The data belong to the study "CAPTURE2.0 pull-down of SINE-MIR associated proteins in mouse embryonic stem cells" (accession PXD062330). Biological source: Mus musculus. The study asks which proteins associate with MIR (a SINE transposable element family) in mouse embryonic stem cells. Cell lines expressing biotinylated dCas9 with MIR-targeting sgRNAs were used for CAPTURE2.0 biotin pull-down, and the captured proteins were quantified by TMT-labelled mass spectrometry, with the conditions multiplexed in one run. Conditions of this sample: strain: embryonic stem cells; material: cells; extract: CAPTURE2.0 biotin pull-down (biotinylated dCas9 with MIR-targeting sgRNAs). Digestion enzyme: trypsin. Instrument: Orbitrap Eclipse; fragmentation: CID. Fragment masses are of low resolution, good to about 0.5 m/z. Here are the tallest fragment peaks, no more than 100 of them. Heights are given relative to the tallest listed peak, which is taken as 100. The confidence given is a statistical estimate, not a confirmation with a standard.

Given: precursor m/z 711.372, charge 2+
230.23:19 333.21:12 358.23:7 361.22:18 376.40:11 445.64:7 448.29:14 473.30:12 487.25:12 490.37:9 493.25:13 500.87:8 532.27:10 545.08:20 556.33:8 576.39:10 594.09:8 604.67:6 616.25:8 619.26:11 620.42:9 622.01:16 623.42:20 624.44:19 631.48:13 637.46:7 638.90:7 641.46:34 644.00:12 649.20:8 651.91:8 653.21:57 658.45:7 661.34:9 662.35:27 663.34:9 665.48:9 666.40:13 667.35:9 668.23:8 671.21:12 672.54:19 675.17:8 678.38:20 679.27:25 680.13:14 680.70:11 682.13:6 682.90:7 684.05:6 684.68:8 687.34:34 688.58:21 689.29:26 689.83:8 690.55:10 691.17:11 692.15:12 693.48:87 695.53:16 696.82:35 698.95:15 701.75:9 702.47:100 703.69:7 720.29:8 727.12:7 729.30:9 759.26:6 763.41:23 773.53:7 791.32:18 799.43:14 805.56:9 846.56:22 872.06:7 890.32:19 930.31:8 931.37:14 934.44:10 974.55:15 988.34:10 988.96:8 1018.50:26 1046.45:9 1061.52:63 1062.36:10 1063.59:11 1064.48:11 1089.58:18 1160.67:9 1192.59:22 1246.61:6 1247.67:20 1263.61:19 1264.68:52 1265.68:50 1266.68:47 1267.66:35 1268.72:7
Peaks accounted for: 532.27 [y5], 631.48 [y6 +V], 759.26 [y7 +Q], 846.56 [y8 +S], 974.55 [y9 +Q], 1061.52 [y10 +S], 361.22 [b1 +[TMT6plex]-M], 448.29 [b2 +S], 576.39 [b3 +Q], 791.32 [b5 +SQ], 890.32 [b6 +V], 1018.50 [b7 +Q], 1089.58 [b8 +A], 1160.67 [b9 +A], 1247.67 [b10 +S], 773.53 [b5-H2O], 333.21 [y3 or a1], 702.47 [p-H2O++], 1062.36 [y10 13C]
ID: [TMT6plex]-MSQSQVQAASR (very high)
Mods: a TMT 6/10/11-plex tag on the N-terminus; Molecular formula: C54[13C]4H101N18[15N]O20S; Monoisotopic mass: 1420.7296 Da; Matched intensity: 24%; Protein: Chromobox protein homolog 2 (Cbx2, P30658); Protein positions: 263-273; Observed mass: 1420.729 Da